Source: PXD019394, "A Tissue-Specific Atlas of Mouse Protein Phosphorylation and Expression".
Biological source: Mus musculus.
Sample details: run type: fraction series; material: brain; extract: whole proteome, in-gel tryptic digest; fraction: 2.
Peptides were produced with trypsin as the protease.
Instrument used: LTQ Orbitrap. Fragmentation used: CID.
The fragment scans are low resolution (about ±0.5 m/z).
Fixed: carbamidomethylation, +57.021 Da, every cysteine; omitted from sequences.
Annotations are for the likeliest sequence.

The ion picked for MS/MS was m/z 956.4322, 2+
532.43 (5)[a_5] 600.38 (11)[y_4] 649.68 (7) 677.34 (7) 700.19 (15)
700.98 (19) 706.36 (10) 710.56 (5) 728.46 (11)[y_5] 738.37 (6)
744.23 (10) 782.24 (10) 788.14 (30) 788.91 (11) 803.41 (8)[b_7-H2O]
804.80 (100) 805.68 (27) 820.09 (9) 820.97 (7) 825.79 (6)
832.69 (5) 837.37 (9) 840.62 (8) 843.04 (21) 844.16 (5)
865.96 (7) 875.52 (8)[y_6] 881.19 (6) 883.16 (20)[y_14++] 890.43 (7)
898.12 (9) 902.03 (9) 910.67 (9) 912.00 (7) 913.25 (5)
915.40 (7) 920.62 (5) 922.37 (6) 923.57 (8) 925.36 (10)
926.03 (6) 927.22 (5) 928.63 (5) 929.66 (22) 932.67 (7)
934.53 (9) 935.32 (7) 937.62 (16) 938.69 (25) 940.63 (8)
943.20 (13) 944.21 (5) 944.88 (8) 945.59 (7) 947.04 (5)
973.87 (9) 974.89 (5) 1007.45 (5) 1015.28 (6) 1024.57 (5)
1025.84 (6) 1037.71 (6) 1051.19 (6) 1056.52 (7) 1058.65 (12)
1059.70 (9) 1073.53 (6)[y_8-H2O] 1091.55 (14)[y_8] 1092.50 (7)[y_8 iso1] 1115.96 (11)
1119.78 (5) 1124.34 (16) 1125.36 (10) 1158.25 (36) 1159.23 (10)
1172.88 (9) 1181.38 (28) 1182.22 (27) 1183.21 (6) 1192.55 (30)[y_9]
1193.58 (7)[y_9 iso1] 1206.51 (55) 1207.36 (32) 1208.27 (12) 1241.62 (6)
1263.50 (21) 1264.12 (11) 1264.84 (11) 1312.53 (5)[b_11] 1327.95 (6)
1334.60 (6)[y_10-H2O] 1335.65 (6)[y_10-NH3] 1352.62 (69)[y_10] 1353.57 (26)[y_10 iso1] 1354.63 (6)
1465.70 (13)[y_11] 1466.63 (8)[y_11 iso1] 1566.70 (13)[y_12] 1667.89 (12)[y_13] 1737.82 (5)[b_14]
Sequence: FPTTICTESFQFYDR
Assignment confidence: confident
Other contenders: n/a
Calculated monoisotopic mass: 1910.8509 Da | Bond coverage: 11 of 14 | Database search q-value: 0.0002 | Protein: General transcription factor 3C polypeptide 1 (Gtf3c1, Q8K284) | Protein positions: 1509-1523 | Organism: Mus musculus | Order taken from the database: E8-S9, F12-D14